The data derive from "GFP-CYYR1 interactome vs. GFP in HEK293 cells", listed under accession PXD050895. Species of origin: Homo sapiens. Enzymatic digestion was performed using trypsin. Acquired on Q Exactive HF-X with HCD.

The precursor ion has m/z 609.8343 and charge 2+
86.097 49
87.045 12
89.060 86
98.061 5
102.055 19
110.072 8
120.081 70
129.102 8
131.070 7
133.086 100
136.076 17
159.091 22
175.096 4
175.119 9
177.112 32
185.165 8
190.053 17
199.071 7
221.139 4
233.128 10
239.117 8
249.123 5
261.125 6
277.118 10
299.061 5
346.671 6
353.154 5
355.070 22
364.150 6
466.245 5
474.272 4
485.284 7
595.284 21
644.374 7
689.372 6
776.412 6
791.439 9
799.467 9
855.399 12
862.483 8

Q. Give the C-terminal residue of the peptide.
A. Arginine (R)

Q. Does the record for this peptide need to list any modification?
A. No modification to report.

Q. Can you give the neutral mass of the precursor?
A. Applying (m/z − 1.00728) × 2 yields 1217.654 Da.

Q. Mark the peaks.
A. 86.097: Imm-L/I | 102.055: Imm-E | 120.081: Imm-F | 159.091: Imm-W | 175.119: y1 | 474.272: y4 | 644.374: y6 | 791.439: y7 | 862.483: y8

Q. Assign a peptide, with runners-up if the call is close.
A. IGWAFGLGLER
Certainty: 99%

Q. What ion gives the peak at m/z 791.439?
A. What appears at m/z 791.439 is y7, namely the last 7 residues (FGLGLER), charge 1+.